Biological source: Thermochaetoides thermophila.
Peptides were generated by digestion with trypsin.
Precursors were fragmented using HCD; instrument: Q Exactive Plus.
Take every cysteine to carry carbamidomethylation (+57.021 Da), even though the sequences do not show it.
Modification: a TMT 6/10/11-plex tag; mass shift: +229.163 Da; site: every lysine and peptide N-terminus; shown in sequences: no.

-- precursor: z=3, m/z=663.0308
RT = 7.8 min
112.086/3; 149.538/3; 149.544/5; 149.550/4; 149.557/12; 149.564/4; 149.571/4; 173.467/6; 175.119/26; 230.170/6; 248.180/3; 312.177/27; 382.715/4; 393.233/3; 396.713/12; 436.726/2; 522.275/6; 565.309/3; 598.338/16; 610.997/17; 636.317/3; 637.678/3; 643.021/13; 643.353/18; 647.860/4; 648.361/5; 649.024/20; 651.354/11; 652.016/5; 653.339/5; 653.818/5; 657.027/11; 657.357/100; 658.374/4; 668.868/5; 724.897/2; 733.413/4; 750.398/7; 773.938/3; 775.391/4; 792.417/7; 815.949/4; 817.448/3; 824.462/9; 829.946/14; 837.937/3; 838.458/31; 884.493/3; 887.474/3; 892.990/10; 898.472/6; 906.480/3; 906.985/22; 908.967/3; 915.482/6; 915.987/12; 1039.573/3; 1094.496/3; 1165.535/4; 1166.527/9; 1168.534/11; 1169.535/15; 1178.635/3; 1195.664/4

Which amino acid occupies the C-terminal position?
Residue: arginine (R).

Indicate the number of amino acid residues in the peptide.
14 residues.

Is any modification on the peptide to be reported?
No, nothing to report.

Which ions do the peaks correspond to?
* 112.086 = Imm-R-NH3
* 175.119 = y1
* 230.170 = whole tag
* 312.177 = y2
* 393.233 = b1
* 396.713 = b4++
* 436.726 = b5-NH3++
* 522.275 = b2
* 598.338 = y10++
* 636.317 = b3
* 651.354 = y5
* 657.027 = prec-H2O+++
* 657.357 = prec-NH3+++
* 668.868 = b9++
* 724.897 = y12-NH3++
* 733.413 = y12++
* 773.938 = b11++
* 775.391 = b4-NH3
* 792.417 = b4
* 829.946 = b12-NH3++
* 838.458 = b12++
* 887.474 = y7-NH3
* 898.472 = b13-NH3++
* 906.985 = b13++
* 1178.635 = y10-NH3
* 1195.664 = y10

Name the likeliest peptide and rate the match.
YENRPPPPRPLEHR
Assignment confidence: 0.99

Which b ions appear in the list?
b1, b2, b3, b4, b9, b11, b12 and b13.